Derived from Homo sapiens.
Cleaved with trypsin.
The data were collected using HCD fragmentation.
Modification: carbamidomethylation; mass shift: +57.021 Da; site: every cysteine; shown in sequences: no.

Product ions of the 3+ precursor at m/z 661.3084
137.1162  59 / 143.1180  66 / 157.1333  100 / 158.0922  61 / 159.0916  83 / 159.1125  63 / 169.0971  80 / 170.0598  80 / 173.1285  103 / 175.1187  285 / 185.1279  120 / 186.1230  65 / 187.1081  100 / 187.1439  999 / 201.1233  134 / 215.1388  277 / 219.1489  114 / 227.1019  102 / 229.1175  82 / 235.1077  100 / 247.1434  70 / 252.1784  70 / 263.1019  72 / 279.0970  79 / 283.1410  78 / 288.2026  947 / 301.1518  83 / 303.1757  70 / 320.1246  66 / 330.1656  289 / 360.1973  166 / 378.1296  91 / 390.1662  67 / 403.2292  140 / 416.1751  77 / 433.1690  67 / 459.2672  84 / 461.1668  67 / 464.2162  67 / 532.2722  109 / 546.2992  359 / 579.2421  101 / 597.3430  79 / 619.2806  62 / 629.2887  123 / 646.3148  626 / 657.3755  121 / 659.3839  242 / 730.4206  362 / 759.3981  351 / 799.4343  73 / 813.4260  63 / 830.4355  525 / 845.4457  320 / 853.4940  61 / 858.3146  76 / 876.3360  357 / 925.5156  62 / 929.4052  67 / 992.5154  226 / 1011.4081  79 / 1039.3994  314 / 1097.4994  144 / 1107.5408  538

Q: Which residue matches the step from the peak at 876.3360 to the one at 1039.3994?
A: The residue mass of tyrosine (Y) is 163.0633, which matches the gap of 163.0634.

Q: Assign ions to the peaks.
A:
y1-17	158.0922
y1	175.1187
y2	288.2026
int. DGK	301.1518
y3	403.2292
int. DGKD	416.1751
a4	433.1690
b4	461.1668
int. YDGK	464.2162
y4	532.2722
y5-17	629.2887
y5	646.3148
y6	759.3981
y7	830.4355
b8	876.3360
y8-18	925.5156
a9	1011.4081
b9	1039.3994

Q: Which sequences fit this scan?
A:
1. (pyro)-QDAYDGKDYIALNEDLR | firm